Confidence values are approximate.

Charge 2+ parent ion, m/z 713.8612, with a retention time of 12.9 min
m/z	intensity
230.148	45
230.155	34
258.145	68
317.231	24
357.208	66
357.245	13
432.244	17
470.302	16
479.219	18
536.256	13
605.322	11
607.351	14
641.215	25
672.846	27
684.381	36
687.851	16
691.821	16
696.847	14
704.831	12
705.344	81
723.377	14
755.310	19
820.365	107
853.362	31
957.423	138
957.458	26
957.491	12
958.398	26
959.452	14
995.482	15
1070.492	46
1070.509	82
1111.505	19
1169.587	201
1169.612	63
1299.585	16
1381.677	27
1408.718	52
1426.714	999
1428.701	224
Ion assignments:
- prec, 1426.714
- y11, 1169.587
- y9, 957.423
- y8, 820.365
- y10, 1070.509
- y7, 705.344
- b2, 258.145
- b3, 357.208
- a2, 230.148
- y9++, 479.219
- y4, 432.244
- b4, 470.302
- b9, 995.482
- b5, 607.351
Suggested sequence: (cam)-TVVIHDGTDDLGK (likely)
Observed mass: 1425.708 Da

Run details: Proteins were subjected to digestion with trypsin. The spectra come from autoflex, and fragmentation was by CID.